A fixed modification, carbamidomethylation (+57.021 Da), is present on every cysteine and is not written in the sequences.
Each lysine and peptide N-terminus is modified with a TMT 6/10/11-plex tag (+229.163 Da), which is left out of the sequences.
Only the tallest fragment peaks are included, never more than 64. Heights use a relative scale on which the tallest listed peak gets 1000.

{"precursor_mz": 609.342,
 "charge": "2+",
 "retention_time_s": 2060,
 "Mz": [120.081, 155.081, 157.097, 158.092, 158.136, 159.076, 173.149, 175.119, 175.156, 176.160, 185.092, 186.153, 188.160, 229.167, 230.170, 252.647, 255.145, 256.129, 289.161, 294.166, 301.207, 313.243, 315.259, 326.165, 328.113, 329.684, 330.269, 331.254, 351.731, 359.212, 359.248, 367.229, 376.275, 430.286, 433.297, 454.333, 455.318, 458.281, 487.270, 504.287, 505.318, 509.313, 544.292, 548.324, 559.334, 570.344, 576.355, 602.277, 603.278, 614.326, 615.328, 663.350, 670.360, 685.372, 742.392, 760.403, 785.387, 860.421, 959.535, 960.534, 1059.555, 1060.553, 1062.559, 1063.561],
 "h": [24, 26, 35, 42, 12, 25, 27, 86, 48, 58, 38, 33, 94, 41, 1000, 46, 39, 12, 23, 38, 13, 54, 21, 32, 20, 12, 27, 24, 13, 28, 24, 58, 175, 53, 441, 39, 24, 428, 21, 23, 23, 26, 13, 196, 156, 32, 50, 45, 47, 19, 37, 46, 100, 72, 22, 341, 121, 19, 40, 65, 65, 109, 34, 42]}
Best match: EVPDDGK
Assignment confidence: 65%
Other contenders: EVDPDGK (confidence 5%)
These differ by one swap of neighbours.
Measured neutral mass: 1216.669 Da
Fragment annotation (first sequence): 230.17 tag ion; 328.11 int(PDD); 359.21 b1; 359.25 y1-NH3; 376.28 y1; 430.29 a2; 433.30 y2; 458.28 b2; 548.32 y3; 663.35 y4; 670.36 b4; 742.39 y5-H2O; 760.40 y5; 785.39 b5

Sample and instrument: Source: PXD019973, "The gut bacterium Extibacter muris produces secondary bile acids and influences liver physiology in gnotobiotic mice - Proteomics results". Sample source (organism): Mus musculus. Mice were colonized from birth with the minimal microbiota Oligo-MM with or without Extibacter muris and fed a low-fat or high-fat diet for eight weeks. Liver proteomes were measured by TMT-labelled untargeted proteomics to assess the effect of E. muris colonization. Sample details: material: liver. Peptides were generated by digestion with trypsin. Instrument of acquisition: Q Exactive HF.